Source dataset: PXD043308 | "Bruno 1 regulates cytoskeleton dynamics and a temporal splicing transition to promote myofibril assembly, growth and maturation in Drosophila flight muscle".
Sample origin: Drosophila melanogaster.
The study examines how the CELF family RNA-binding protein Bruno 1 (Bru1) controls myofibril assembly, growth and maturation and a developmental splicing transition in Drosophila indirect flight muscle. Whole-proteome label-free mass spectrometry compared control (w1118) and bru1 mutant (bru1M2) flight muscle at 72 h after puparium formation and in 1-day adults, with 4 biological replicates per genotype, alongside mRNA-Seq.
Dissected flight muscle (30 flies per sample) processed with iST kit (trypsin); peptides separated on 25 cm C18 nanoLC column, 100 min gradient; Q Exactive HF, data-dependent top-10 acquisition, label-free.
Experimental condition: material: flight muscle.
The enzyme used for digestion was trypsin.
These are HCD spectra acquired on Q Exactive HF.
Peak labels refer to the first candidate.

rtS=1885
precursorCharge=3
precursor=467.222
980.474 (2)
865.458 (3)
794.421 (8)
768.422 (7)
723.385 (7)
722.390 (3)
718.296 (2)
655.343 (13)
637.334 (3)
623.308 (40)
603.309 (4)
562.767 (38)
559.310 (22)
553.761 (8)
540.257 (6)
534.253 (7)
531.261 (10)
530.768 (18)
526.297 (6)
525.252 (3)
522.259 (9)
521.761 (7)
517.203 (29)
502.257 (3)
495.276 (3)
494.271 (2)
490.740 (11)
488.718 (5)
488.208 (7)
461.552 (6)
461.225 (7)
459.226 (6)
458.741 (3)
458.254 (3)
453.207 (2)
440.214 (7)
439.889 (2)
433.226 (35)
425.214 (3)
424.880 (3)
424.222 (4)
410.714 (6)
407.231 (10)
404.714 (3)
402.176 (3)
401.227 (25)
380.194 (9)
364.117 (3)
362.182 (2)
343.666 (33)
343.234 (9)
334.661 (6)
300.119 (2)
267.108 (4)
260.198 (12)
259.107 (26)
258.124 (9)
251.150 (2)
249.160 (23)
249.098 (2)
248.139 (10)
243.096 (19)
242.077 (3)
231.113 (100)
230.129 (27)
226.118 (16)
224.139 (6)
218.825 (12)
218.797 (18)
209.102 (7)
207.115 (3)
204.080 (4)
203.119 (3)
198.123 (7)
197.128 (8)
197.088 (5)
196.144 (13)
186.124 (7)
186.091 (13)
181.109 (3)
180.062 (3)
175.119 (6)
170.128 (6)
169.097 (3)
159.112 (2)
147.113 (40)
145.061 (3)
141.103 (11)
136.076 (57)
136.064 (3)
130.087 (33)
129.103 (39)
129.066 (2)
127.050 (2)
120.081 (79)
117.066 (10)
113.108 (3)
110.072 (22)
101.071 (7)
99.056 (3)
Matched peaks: y1 +K (147.113) | y2 +L (260.198) | y3 +M[+15.9949] (407.231) | y4 +D (522.259) | y5 +T (623.308) | y6++ +K[+57.0215] (404.714) | y7++ +G (433.226) | y8 +D (980.474) | y8++ (490.740) | y9++ +S (534.253) | y10++ +G (562.767) | y1-H2O (129.103) | y1-NH3 (130.087) | y3-CH4SO (343.234) | y5-CH4SO (559.310) | y7-CH4SO++ (401.227) | y7-H2O++ (424.222) | y8-CH4SO++ (458.741) | y9-CH4SO++ (502.257) | y9-H2O++ (525.252) | y10-CH4SO++ (530.768) | y10-H2O++ (553.761) | b2-H2O (258.124) | b2-NH3 (259.107) | b4-H2O (402.176) | b5-H2O (517.203) | b9-H2O++ (488.208) | a1 (101.071) | a2 (248.139) | prec-NH3+++ (461.552) | internal-TDM[+15.9949] (364.117) | imm(F) (120.081)
Peptide call: QFGSDGK[+57.0215]TDM[+15.9949]LK
How sure: good, 90%
Alternative assignments: none
Mods: carbamidomethylation on K7 and oxidation on M10
Monoisotopic mass: 1398.6449 Da
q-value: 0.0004
Protein: ATP synthase-coupling factor 6, mitochondrial (ATPsynCF6, Q24407)
Species: Drosophila melanogaster
Neutral mass: 1398.644 Da
Order not shown by the fragments: Q1-F2